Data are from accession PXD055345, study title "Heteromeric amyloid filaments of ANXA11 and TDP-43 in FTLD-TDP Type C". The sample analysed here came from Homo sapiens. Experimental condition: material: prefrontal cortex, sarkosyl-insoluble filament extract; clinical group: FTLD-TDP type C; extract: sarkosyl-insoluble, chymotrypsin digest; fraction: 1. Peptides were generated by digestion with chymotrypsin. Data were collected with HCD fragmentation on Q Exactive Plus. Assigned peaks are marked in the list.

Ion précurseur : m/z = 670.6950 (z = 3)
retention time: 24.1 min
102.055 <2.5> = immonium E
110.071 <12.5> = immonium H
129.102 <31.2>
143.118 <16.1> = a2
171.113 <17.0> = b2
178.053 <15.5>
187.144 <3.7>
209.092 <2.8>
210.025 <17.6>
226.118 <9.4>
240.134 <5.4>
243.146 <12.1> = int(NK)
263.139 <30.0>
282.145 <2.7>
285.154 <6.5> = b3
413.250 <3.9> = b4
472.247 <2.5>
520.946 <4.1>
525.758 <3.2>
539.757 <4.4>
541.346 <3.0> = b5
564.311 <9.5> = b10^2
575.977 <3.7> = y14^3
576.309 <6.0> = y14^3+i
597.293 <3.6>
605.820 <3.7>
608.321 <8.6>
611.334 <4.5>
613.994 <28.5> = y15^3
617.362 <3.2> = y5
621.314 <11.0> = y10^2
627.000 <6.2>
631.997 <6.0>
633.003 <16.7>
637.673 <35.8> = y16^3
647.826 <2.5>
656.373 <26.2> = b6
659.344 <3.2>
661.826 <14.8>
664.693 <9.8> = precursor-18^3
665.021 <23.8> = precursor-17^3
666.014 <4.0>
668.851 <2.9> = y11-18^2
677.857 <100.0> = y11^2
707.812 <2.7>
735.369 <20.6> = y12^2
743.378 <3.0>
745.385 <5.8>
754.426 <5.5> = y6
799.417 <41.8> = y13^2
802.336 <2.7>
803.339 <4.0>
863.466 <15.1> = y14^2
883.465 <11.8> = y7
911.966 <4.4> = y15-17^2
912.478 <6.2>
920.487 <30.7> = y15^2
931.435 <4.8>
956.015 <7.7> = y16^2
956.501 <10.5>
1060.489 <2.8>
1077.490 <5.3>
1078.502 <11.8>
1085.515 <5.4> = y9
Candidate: VANKKDLRSDEHVRTEL
Chance of being right: 99%
Mods: none | Elemental formula: C84H144N28O29 | Precursor error: -1.1 ppm | From protein: Rho-related GTP-binding protein RhoB (RHOB, P62745) | Protein positions: 115-131 | Taxon: Homo sapiens